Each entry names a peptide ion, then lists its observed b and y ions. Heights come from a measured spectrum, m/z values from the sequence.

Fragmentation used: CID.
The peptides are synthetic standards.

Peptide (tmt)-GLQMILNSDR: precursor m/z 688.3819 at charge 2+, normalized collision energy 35
287.192	11	b_1
290.146	2	y_2
359.198	1	y_6²⁺
377.178	8	y_3
400.276	16	b_2
491.221	10	y_4
528.334	29	b_3
604.305	15	y_5
659.375	43	b_4
717.389	11	y_6
772.459	58	b_5
848.429	18	y_7
885.543	42	b_6
976.488	20	y_8
999.586	21	b_7
1086.618	8	b_8
1089.572	11	y_9
1201.645	100	b_9

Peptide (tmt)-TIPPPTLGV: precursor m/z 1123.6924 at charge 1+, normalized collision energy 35
444.302	7	b_2
486.292	4	y_5
583.345	14	y_6
680.398	100	y_7
793.482	4	y_8
836.508	2	b_6
949.592	11	b_7
1006.613	3	b_8

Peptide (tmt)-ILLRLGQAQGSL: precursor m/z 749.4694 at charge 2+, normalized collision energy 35
343.254	36	b_1
404.214	3	y_4
448.318	4	b_6²⁺
456.338	31	b_2
475.251	4	y_5
512.347	12	b_7²⁺
521.804	2	y_10²⁺
547.866	17	b_8²⁺
569.422	25	b_3
578.346	1	y_11²⁺
603.310	8	y_6
611.895	100	b_9²⁺
640.406	37	b_10²⁺
660.331	5	y_7
683.922	76	b_11²⁺
725.523	19	b_4
773.415	4	y_8
838.608	10	b_5
895.629	15	b_6
929.516	29	y_9
1023.688	19	b_7
1042.600	38	y_10
1094.725	19	b_8
1155.684	77	y_11
1222.783	8	b_9
1279.805	4	b_10

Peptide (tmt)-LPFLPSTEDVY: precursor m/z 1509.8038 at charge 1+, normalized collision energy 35
587.375	23	b_3
700.460	69	b_4
797.512	2	b_5
810.352	21	y_7
884.544	5	b_6
923.436	8	y_8
985.592	5	b_7
1114.635	16	b_8
1167.557	49	y_10
1229.661	100	b_9
1328.730	60	b_10

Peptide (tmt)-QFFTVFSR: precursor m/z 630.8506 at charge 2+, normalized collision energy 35
262.151	5	y_2
305.171	1	y_5²⁺
358.229	60	b_1
409.219	12	y_3
505.297	33	b_2
508.288	9	y_4
609.336	80	y_5
652.366	27	b_3
753.413	52	b_4
756.404	39	y_6
852.482	85	b_5
903.472	100	y_7
999.550	46	b_6
1086.582	32	b_7

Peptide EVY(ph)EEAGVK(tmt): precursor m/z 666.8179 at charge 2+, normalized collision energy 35
376.276	100	y_1
472.148	3	b_3
475.344	16	y_2
532.366	54	y_3
552.762	5	y_7²⁺
601.191	5	b_4
602.297	5	y_8²⁺
603.403	32	y_4
730.233	7	b_5
732.445	9	y_5
801.270	11	b_6
858.292	8	b_7
861.488	6	y_6
957.360	35	b_8
1104.518	4	y_7

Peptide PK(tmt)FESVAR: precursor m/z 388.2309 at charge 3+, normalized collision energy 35
173.116	1	y_3²⁺
175.119	14	y_1
216.632	2	y_4²⁺
228.163	12	b_2²⁺
246.156	10	y_2
301.697	29	b_3²⁺
345.224	38	y_3
354.687	45	y_6²⁺
366.218	100	b_4²⁺
409.734	10	b_5²⁺
432.257	100	y_4
455.318	63	b_2
459.268	9	b_6²⁺
494.787	7	b_7²⁺
533.316	25	y_7²⁺
561.299	29	y_5
602.386	2	b_3
708.367	26	y_6

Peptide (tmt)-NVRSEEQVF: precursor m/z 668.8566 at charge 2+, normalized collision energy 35
265.155	2	y_2
344.213	4	b_1
408.232	10	b_5²⁺
443.282	3	b_2
472.754	28	b_6²⁺
536.783	100	b_7²⁺
586.317	64	b_8²⁺
599.383	2	b_3
651.298	2	y_5
815.457	3	b_5
894.432	2	y_7
944.500	5	b_6
993.500	3	y_8
1072.558	12	b_7
1171.627	2	b_8

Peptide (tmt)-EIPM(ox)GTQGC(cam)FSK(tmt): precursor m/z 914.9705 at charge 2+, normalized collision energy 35
359.213	62	b_1
376.276	9	y_1
463.308	9	y_2
472.297	100	b_2
528.771	1	y_7²⁺
569.350	3	b_3
610.376	11	y_3
679.326	29	y_10²⁺
716.385	4	b_4
735.868	11	y_11²⁺
770.407	5	y_4
773.406	1	b_5
827.428	28	y_5
874.454	59	b_6
955.487	13	y_6
1002.513	8	b_7
1056.535	7	y_7
1059.534	2	b_8
1113.556	22	y_8
1219.565	2	b_9
1260.591	2	y_9
1357.644	95	y_10
1366.633	4	b_10
1453.665	3	b_11
1470.728	9	y_11

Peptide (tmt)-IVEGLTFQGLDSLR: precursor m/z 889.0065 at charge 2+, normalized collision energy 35
288.203	2	y_2
343.254	43	b_1
375.235	65	y_3
442.323	39	b_2
490.262	9	y_4
571.365	64	b_3
603.346	3	y_5
628.387	30	b_4
660.367	22	y_6
668.349	1	y_12²⁺
717.883	3	y_13²⁺
741.471	43	b_5
788.426	15	y_7
842.518	37	b_6
935.495	29	y_8
989.587	15	b_7
1036.542	44	y_9
1117.646	30	b_8
1149.626	14	y_10
1174.667	14	b_9
1206.648	98	y_11
1287.751	17	b_10
1335.690	53	y_12
1402.778	98	b_11
1434.759	100	y_13
1489.810	5	b_12
1602.894	12	b_13

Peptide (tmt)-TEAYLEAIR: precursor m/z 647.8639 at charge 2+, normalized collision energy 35
288.203	4	y_2
331.218	14	b_1
359.240	63	y_3
460.260	41	b_2
488.283	6	y_4
531.298	27	b_3
601.367	13	y_5
694.361	70	b_4
764.430	18	y_6
807.445	50	b_5
835.467	57	y_7
936.488	100	b_6
964.510	33	y_8
1007.525	81	b_7
1120.609	31	b_8

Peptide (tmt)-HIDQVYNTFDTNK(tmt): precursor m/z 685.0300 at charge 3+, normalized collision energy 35
296.187	2	y_3²⁺
298.174	1	b_3²⁺
362.203	11	b_4²⁺
376.276	21	y_1
411.737	23	b_5²⁺
427.234	5	y_5²⁺
477.758	9	y_6²⁺
480.313	2	b_2
490.319	45	y_2
493.269	16	b_6²⁺
534.780	7	y_7²⁺
550.290	34	b_7²⁺
591.366	80	y_3
595.340	5	b_3
600.814	100	b_8²⁺
616.311	9	y_8²⁺
665.846	32	y_9²⁺
674.348	22	b_9²⁺
706.393	72	y_4
723.399	27	b_4
731.862	76	b_10²⁺
782.386	51	b_11²⁺
822.467	26	b_5
839.407	34	b_12²⁺
853.462	30	y_5
954.509	12	y_6
985.530	21	b_6
1068.552	7	y_7
1099.573	9	b_7
1200.621	5	b_8
1231.616	1	y_8